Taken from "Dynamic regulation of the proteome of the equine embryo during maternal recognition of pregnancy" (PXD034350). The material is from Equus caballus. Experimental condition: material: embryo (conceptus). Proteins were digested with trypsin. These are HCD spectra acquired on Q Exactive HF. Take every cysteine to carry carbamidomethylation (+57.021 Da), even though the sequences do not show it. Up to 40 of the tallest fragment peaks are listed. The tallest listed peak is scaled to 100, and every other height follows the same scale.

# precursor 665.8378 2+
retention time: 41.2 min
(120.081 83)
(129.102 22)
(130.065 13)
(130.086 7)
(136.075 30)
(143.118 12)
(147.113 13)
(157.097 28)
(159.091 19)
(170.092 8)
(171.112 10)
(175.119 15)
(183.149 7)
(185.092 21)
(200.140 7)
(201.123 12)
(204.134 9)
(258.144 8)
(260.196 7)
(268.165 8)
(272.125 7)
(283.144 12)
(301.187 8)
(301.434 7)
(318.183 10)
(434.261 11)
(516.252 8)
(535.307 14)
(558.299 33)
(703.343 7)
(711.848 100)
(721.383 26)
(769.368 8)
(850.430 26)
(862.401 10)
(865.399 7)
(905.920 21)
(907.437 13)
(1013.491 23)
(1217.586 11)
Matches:
#1 LGFYEWTSSLK (confidence 99%)
Calculated mass: 1329.6605 Da
Precursor mass error: +0.4 ppm
Explained intensity: 48%
Bonds covered: 9 of 10
From protein: Alpha-galactosidase (GLA, A0A9L0SJG7)
Residues: 453-463
Protein's organism: Equus caballus
Precursor neutral mass: 1329.661 Da
Ion assignments: 120.081 immonium F, 129.102 y1-H2O, 130.086 y1-NH3, 136.075 immonium Y, 143.118 a2, 147.113 y1, 159.091 immonium W, 171.112 b2, 201.123 internal SL, 260.196 y2, 318.183 b3, 434.261 y4, 535.307 y5, 721.383 y6, 850.430 y7, 1013.491 y8, 1217.586 y10